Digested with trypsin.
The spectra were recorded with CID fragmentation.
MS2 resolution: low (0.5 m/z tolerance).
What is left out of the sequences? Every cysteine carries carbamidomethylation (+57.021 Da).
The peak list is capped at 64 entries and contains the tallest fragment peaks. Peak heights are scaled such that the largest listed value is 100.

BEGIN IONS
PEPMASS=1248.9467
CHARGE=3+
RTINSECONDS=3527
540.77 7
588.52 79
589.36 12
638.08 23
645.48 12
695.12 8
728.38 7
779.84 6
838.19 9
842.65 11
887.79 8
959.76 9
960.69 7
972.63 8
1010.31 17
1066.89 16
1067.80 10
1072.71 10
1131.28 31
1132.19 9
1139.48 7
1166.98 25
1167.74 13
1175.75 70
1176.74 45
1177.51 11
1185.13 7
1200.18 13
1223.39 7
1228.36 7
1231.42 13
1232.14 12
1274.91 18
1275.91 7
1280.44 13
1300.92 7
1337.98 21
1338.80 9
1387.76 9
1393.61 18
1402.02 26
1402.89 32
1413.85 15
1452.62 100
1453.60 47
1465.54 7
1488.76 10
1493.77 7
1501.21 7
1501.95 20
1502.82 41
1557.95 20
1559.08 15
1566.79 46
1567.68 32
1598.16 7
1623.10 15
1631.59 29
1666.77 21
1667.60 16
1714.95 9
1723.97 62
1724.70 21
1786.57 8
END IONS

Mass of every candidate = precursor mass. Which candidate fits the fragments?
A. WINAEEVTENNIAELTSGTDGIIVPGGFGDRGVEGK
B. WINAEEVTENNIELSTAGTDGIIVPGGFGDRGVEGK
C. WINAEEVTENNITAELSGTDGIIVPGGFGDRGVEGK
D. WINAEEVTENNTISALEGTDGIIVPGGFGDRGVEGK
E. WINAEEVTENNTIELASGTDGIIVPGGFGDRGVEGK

The answer is A. The number of matched b and y ions is 25 for A, 21 for B, 23 for C, 19 for D and 20 for E.

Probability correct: 0.99
Explained peaks:
588.52: y12^2
638.08: y13^2
645.48: y6
779.84: y16^2
842.65: b7
887.79: y18^2
959.76: y20^2
1010.31: y21^2
1066.89: y22^2
1072.71: b9
1131.28: y23^2
1166.98: y24^2
1175.75: y12
1176.74: y12+i
1223.39: y25^2
1274.91: y13
1275.91: y13+i
1280.44: y26^2
1300.92: b11
1387.76: y14
1402.02: y28^2
1413.85: b12
1452.62: y29^2
1501.95: y30^2
1557.95: y16
1559.08: y16+i
1666.77: y33^2